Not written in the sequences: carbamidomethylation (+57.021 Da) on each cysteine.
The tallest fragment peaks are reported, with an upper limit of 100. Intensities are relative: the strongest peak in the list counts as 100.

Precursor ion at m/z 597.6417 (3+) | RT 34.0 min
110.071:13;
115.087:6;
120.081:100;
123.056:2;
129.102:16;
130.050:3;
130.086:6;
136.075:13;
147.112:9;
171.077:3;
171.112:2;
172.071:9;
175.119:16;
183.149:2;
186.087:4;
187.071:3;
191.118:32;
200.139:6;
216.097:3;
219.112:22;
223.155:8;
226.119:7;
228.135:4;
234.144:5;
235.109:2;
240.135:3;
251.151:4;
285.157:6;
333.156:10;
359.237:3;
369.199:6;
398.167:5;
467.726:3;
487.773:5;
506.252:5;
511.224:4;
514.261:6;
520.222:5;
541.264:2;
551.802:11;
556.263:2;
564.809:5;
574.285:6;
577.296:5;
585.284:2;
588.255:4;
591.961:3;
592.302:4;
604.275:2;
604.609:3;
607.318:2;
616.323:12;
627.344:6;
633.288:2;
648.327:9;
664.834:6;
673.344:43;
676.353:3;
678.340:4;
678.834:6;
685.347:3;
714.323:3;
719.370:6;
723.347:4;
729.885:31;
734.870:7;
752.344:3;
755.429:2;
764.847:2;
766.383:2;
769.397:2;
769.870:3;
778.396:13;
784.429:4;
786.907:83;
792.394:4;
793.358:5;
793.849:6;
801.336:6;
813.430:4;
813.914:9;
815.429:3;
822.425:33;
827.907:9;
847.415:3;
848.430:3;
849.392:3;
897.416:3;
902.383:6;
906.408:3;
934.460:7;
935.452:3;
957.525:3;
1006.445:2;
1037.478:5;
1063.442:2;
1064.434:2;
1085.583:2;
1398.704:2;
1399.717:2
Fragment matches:
120.081,Imm-F
786.907,y14++
673.344,y12++
822.425,y15++
191.118,a2+
729.885,y13++
219.112,b2+
175.119,y1+
778.396,y14-NH3++
616.323,y11++
551.802,y10++
333.156,b3+
813.914,y15-NH3++
200.139,int(NL-CO)
664.834,y12-NH3++
487.773,y9++
186.087,int(AN)
228.135,int(NL)
815.429,y7-NH3+
591.961,precursor-NH3+++
359.237,y3+
607.318,y11-H2O++
Interpretation: FANLNEQAARSTEAIR
Estimated probability: 0.99
Modifications: none
Chemical formula: C75H123N25O26
Theoretical neutral mass: 1789.9071 Da
Bond coverage: 9 of 15

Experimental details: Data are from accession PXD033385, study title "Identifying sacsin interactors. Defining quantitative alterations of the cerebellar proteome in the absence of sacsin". The study covers Homo sapiens and Mus musculus. Sample details: strain: C57BL/6; material: cerebellum; genotype: wild type; extract: whole tissue lysate (8 M urea); method: Orbitrap Exploris 480. Proteins were proteolysed with trypsin. The method of fragmentation was HCD.